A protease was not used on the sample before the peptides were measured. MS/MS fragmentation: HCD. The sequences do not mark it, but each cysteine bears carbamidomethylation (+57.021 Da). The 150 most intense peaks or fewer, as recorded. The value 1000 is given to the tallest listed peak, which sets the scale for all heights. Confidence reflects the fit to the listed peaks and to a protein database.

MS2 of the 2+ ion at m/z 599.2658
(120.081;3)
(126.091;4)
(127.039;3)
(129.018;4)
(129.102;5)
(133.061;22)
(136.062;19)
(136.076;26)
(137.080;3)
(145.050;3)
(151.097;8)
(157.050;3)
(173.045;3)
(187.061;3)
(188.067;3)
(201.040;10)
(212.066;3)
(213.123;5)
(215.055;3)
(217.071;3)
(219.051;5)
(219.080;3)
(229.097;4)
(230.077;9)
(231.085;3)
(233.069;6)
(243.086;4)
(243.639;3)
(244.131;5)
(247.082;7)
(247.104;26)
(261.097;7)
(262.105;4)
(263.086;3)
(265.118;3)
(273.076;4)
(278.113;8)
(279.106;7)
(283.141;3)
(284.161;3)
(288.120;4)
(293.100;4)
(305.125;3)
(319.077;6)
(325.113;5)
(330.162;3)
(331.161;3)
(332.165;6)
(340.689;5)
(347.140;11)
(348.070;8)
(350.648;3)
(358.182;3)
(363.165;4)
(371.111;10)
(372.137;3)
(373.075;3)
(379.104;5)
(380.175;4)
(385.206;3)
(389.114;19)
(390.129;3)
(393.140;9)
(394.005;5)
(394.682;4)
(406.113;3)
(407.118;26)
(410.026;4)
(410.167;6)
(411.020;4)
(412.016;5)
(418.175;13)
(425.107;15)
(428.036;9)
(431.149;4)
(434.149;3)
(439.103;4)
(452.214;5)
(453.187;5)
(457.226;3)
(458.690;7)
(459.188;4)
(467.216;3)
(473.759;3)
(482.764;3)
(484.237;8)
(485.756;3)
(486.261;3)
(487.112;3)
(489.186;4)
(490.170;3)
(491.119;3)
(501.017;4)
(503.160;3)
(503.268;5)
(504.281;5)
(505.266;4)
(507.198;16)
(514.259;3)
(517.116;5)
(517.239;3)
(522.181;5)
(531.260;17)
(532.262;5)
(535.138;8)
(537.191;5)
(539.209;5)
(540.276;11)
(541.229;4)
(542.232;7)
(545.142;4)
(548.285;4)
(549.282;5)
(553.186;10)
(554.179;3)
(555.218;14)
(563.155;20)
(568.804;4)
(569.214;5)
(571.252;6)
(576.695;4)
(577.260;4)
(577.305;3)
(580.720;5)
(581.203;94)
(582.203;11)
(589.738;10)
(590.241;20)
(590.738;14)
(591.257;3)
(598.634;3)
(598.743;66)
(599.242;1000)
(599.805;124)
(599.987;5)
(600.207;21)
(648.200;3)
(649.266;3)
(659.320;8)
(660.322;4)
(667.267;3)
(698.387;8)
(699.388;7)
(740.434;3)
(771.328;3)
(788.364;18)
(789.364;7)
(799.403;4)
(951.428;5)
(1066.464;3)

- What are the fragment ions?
  133.06 -> y_1 +N, 247.10 -> y_2 +N, 410.17 -> y_3 +Y, 539.21 -> y_4 +E, 667.27 -> y_5 +Q, 219.08 -> b_2 +M[+15.9949]A, 347.14 -> b_3 +Q, 418.18 -> b_4 +A, 531.26 -> b_5 +L, 659.32 -> b_6 +Q, 788.36 -> b_7 +E, 951.43 -> b_8 +Y, 229.10 -> y_2-H2O, 230.08 -> y_2-NH3, 393.14 -> y_3-NH3, 522.18 -> y_4-NH3, 649.27 -> y_5-H2O, 283.14 -> b_3-CH4SO, 771.33 -> b_7-NH3, 503.27 -> a_5, 136.08 -> immonium Y, 137.08 -> immonium Y isotope, 231.09 -> y_2-NH3 isotope, 532.26 -> b_5 isotope, 660.32 -> b_6 isotope, 789.36 -> b_7 isotope

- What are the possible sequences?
  M[+15.9949]AQALQEYNN - high

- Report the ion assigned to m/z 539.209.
  The signal at m/z 539.209 corresponds to y_4, namely the last 4 residues (EYNN), charge 1+.

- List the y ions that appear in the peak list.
  y1, y2, y3, y4 and y5.

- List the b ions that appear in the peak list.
  b2, b3, b4, b5, b6, b7 and b8.

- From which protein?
  Eukaryotic translation initiation factor 3 subunit H (EIF3H, O15372), residues 343 to 352.